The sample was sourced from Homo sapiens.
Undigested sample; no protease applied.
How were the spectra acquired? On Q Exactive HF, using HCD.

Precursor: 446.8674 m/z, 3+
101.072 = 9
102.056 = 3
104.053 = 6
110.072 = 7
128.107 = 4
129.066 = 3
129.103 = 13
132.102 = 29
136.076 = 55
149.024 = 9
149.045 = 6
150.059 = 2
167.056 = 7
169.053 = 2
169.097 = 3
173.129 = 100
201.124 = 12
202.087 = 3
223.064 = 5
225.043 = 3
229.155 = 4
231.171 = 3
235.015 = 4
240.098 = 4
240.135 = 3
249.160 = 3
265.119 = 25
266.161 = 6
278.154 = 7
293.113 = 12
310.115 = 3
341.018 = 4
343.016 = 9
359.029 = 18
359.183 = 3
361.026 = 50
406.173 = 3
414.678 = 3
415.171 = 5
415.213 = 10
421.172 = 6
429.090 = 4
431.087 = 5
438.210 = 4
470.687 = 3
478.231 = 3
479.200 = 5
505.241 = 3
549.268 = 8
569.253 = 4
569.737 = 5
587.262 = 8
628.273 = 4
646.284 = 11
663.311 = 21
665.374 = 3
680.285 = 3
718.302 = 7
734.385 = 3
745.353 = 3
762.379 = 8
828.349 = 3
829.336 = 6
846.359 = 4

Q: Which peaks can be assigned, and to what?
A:
150.059  y1 +M
278.154  y2 +K
415.213  y3 +H
587.262  y5 +GD
718.302  y6 +M
846.359  y7 +Q
569.737  y9^2+ +YE
201.124  b2 +SL
569.253  y5-H2O
828.349  y7-H2O
829.336  y7-NH3
414.678  y7-H2O^2+
415.171  y7-NH3^2+
479.200  y8-H2O^2+
173.129  a2
265.119  int(YE-CO)
266.161  int(HK)
293.113  int(YE)
310.115  int(GDH)
421.172  int(YEQ)
438.210  int(GDHK)
101.072  immonium Q
102.056  immonium E
104.053  immonium M
110.072  immonium H
136.076  immonium Y

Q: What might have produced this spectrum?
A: SLYEQMGDHKM, almost certain, 99%

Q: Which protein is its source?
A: General transcription factor 3C polypeptide 3 (GTF3C3, Q9Y5Q9), residues 259 to 269.

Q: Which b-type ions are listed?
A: b2.

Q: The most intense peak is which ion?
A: The peak at m/z 173.129 comes from a2, that is, the first 2 residues (SL), charge 1+, minus CO.

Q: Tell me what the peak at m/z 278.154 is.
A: m/z 278.154: y2, the last 2 residues (KM), charge 1+.